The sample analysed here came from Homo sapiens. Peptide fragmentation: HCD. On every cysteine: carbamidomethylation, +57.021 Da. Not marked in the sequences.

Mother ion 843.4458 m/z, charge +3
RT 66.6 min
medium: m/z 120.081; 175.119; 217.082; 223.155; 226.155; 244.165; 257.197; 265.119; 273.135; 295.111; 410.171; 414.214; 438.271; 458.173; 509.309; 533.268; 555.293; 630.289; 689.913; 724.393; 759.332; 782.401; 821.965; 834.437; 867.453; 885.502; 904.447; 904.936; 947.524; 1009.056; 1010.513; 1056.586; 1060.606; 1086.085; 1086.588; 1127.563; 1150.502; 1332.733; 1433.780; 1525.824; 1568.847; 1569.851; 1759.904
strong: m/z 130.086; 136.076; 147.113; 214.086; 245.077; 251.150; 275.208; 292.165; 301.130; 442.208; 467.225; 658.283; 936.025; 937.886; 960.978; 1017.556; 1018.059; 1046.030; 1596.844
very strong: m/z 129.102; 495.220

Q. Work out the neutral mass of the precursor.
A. Mass (neutral) 2527.316 Da, computed as (m/z − 1.00728) × 3.

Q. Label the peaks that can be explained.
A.
120.081,immonium F
129.102,y1-18
130.086,y1-17
136.076,immonium Y
147.113,y1
217.082,a2
223.155,int LH-28
245.077,b2
251.150,int LH
257.197,y2-18
265.119,int YT
273.135,int HY-28
275.208,y2
292.165,int YK
301.130,int HY
414.214,int LHY
438.271,y3
467.225,a4
495.220,b4
509.309,y4
630.289,a5
658.283,b5
689.913,y12(2+)
724.393,y18(3+)
759.332,b6
885.502,y15(2+)
936.025,y16(2+)
960.978,b16(2+)
1010.513,b17(2+)
1017.556,y17(2+)
1018.059,y17(2+) iso1
1046.030,b18(2+)
1086.085,y18(2+)
1086.588,y18(2+) iso1
1127.563,b19(2+)
1150.502,b9

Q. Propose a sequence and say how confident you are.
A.
* DELHYTYLDTFGRPVIVAYKK	0.99